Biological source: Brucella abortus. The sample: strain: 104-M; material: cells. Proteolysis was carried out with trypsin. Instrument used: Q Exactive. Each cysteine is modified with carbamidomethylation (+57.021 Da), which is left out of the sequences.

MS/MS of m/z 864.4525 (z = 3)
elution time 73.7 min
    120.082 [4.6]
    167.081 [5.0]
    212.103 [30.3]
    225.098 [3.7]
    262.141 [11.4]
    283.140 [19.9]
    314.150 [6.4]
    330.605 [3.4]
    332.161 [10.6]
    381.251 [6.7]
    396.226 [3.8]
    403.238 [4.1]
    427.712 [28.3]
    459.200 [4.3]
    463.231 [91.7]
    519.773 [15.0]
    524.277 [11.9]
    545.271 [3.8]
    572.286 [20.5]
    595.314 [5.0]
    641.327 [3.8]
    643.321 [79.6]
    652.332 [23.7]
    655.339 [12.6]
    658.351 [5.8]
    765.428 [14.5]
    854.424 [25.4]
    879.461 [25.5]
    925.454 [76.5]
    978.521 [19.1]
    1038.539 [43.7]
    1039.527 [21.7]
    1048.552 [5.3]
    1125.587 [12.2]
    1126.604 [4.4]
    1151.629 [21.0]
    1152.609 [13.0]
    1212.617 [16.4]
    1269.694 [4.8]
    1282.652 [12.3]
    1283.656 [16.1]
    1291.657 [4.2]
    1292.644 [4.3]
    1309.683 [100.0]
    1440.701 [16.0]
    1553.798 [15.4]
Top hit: HSAYIAPNAILMPSFVNLGAYVDK (0.99)
Modifications: none
Elemental formula: C120H183N29O33S
Monoisotopic mass: 2590.3254 Da
Error: +4.0 ppm
Explained intensity: 91%
Cleavages seen: 18 of 23
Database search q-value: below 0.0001
Protein: 2,3,4,5-tetrahydropyridine-2,6-dicarboxylate N-succinyltransferase (dapD, Q576T5)
Measured neutral mass: 2590.336 Da
Annotation: imm(F) = 120.08, internal PN = 212.10, b2 = 225.10, y2 = 262.14, internal APN = 283.14, internal PSF-18 = 314.15, internal PSF = 332.16, internal IAPN = 396.23, b8^2 = 427.71, b4 = 459.20, b9^2 = 463.23, b10^2 = 519.77, y4 = 524.28, internal PSFVN = 545.27, b5 = 572.29, y5 = 595.31, b6 = 643.32, y6 = 652.33, y12^2 = 655.34, y7 = 765.43, b8 = 854.42, y8 = 879.46, b9 = 925.45, y9 = 978.52, b10 = 1038.54, y10 = 1125.59, b11 = 1151.63, y11 = 1212.62, b12 = 1282.65, b12+i = 1283.66, y12-18 = 1291.66, y12-17 = 1292.64, y12 = 1309.68, y13 = 1440.70, y14 = 1553.80